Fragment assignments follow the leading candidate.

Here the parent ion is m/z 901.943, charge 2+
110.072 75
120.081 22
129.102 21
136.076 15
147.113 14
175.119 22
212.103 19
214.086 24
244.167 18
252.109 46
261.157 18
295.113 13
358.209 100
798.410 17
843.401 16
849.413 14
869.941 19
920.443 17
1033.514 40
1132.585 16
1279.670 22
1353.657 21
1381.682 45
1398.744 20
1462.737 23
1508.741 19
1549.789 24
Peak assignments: y1 at 147.113, y2 at 261.157, y3 at 358.209, y8 at 849.413, y9 at 920.443, y10 at 1033.514, y11 at 1132.585, y12 at 1279.670, b2 at 295.113, y1-H2O at 129.102, b13-CH4SO at 1381.682, precursor-CH4SO^2 at 869.941, immonium F at 120.081
Sequences that fit: {"FM[Oxidation]QTFVLAPEGSVPNK with a sodium ion in place of a proton (+21.982 Da) (unlocalised)": "90%"}
Source protein: Ras GTPase-activating protein-binding protein 2 (G3BP2, Q9UN86) | Protein's organism: Homo sapiens

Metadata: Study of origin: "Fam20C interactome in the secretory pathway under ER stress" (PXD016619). The sample is from Homo sapiens. The study asks how the secretory pathway kinase Fam20C acts during ER stress. HepG2 cells expressing FLAG-tagged Fam20C were treated with DMSO or thapsigargin, and Fam20C-interacting proteins were immunoprecipitated and identified by LC-MS/MS. PDI immunoprecipitates were also analysed to map phosphorylation sites. The sample: strain: HepG2; material: cells; genotype: FLAG-tagged Fam20C overexpression; extract: anti-FLAG immunoprecipitation, in-gel digest. The proteins underwent trypsin digestion. Spectra were acquired by HCD fragmentation; the instrument was Q Exactive.